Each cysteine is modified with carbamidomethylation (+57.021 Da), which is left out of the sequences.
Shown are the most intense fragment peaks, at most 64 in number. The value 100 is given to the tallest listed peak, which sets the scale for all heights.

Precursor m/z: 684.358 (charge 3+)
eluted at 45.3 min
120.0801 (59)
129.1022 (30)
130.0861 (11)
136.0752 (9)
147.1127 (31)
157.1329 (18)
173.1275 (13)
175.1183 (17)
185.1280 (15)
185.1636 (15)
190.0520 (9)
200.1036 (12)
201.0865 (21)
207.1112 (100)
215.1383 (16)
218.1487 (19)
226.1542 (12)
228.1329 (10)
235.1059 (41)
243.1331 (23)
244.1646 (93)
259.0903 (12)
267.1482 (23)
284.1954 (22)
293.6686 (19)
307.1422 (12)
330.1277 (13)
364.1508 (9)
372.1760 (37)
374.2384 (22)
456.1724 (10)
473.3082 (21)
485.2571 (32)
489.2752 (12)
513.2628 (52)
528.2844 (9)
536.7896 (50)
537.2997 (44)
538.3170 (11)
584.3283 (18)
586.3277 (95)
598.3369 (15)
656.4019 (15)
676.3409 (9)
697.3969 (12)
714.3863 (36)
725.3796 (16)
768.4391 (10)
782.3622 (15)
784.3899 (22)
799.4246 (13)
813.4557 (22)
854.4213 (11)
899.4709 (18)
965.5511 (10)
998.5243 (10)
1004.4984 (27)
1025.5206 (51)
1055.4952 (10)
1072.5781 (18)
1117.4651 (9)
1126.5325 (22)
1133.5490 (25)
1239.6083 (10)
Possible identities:
  IEEIIVAEEPENDNIVPK, 0.99
Elemental formula: C90H147N21O33
Cleavages seen: 10 of 17
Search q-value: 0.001
Source protein: RNA polymerase II-associated protein 3 (rpap-3, Q18405)
Residues: 155-172
Organism: Caenorhabditis elegans
Measured neutral mass: 2050.052 Da
Matched peaks:
129.1022	y1-H2O+
130.0861	y1-NH3+
147.1127	y1+
215.1383	a2+
226.1542	y2-H2O+
243.1331	b2+
244.1646	y2+
284.1954	internal IVA
330.1277	internal AEE
372.1760	b3+
456.1724	internal PEND
485.2571	b4+
513.2628	y9++
598.3369	b5+
697.3969	b6+
768.4391	b7+
799.4246	y7+
1025.5206	y9+

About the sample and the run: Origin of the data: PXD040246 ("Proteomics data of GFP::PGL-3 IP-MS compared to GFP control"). Sample organism: Caenorhabditis elegans. Sample details: material: embryos; treatment: heat stress (26 °C); extract: GFP-Trap immunoprecipitation. The protein sample was treated with trypsin for digestion. Acquisition: HCD on Orbitrap Exploris 480.